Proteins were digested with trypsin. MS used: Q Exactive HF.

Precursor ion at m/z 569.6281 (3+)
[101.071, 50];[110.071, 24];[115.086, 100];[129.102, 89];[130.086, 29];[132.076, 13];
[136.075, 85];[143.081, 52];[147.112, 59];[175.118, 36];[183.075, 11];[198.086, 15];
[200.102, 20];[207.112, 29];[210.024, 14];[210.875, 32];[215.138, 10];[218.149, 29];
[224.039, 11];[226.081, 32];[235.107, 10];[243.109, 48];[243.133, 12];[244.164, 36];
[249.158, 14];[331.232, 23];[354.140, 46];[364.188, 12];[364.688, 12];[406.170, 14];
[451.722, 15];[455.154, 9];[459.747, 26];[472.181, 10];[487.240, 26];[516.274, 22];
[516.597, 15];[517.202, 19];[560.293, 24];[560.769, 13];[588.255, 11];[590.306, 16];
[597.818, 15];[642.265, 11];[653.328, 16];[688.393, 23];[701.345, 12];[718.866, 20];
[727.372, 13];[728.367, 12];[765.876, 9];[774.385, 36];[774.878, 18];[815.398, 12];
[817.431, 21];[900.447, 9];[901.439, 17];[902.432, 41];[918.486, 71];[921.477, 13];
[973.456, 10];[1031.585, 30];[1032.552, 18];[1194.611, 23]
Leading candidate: AAQNQYITEKNDLAK
Certainty: secure, 99%
Calculated monoisotopic mass: 1705.8635 Da
Error: -0.6 ppm
Intensity explained: 47%
Measured neutral mass: 1705.862 Da
Peak identities: 101.071 -> immonium Q, 115.086 -> a2, 129.102 -> y1-H2O, 130.086 -> y1-NH3, 136.075 -> immonium Y, 143.081 -> b2, 147.112 -> y1, 218.149 -> y2, 331.232 -> y3, 406.170 -> internal-NQY, 459.747 -> y8^2, 597.818 -> y10^2, 653.328 -> y11-NH3^2, 688.393 -> y6, 718.866 -> y12^2, 774.385 -> y13-NH3^2, 817.431 -> y7, 918.486 -> y8